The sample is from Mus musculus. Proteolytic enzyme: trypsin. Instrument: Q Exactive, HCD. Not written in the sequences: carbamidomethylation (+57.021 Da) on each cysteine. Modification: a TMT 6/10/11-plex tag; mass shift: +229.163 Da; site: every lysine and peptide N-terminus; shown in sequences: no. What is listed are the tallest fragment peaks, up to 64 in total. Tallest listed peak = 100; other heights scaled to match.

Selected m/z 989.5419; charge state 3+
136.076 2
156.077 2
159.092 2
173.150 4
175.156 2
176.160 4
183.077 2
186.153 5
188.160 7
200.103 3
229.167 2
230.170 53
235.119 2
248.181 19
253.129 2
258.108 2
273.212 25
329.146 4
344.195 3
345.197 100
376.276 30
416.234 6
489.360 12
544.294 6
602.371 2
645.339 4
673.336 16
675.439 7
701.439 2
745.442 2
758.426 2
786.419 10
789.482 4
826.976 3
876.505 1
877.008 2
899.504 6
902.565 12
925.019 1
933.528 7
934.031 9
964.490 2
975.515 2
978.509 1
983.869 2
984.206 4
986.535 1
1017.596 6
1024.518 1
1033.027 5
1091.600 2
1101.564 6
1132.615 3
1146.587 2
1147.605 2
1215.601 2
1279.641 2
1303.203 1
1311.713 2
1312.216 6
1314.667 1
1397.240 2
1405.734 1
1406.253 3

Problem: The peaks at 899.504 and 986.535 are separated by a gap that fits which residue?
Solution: The gap equals 87.031 and corresponds to serine (S), which has a residue mass of 87.032.

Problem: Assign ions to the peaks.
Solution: {"376.276": "y(1) +K", "489.360": "y(2) +L", "675.439": "y(3) +W", "789.482": "y(4) +N", "902.565": "y(5) +L", "1017.596": "y(6) +D", "1132.615": "y(7) +D", "745.442": "y(8)^2 +K", "826.976": "y(9)^2 +Y", "876.505": "y(10)^2 +V", "933.528": "y(11)^2 +N", "1311.713": "y(18)^2", "345.197": "b(1) +N(+0.98)", "416.234": "b(2) +A", "544.294": "b(3) +Q", "673.336": "b(4) +E", "786.419": "b(5) +I", "899.504": "b(6) +L", "986.535": "b(7) +S", "1101.564": "b(8) +D", "1215.601": "b(9) +N", "1314.667": "b(10) +V", "975.515": "b(13)^2 +YKD", "1033.027": "b(14)^2 +D", "1146.587": "b(16)^2 +LN", "925.019": "y(11)-NH3^2", "1303.203": "y(18)-NH3^2", "1024.518": "b(14)-NH3^2", "645.339": "a(4)", "758.426": "a(5)", "983.869": "precursor-NH3^3", "200.103": "int AQ", "258.108": "int QE", "329.146": "int AQE", "136.076": "Y immonium", "159.092": "W immonium", "230.170": "intact tag", "877.008": "y(10)^2 iso1", "934.031": "y(11)^2 iso1", "984.206": "precursor-NH3^3 iso1", "1312.216": "y(18)^2 iso1"}

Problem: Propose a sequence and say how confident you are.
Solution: N(+0.98)AQEILSDNVYKDDLNWLK, 0.99

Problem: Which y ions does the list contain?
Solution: y1, y2, y3, y4, y5, y6, y7, y8, y9, y10, y11 and y18.

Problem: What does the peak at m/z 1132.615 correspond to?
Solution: What appears at m/z 1132.615 is y(7), namely the last 7 residues (DDLNWLK), charge 1+.

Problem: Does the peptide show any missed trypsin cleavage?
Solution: 1, on the C-terminal side of K12.